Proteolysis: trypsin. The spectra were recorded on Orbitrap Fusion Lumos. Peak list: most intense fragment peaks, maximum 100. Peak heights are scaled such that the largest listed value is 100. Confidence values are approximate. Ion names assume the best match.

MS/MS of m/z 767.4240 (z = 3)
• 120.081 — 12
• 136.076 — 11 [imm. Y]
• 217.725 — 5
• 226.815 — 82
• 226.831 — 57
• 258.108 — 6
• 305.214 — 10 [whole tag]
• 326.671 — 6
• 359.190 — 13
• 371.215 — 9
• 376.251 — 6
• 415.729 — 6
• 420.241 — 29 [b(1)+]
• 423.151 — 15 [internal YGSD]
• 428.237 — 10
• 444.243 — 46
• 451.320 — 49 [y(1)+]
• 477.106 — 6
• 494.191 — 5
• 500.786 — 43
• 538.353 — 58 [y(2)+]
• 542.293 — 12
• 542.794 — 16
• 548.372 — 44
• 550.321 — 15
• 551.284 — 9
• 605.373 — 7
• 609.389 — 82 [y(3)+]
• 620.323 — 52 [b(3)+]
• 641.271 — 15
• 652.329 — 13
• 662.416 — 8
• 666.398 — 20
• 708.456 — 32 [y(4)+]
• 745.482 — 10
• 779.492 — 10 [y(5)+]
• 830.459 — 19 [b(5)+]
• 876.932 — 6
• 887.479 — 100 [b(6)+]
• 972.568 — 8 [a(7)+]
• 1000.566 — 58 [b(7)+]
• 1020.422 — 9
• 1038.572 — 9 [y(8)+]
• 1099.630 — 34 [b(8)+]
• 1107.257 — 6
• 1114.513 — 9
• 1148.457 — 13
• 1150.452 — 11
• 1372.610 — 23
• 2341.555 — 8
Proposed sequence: (+304.21)-S(+27.99)EAPLGIVYGSDAVASK(+304.21)
Match confidence: 0.90
Next best: none
Modified residues: a TMTpro tag on the N-terminus, formylation on S1 and a TMTpro tag on K17 | Calculated mass: 2299.2557 Da | Mass error: -2.4 ppm | Share of listed intensity explained: 50% | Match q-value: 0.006 | Stretches of unproven order: E2-A3, P4-L5, G10-D12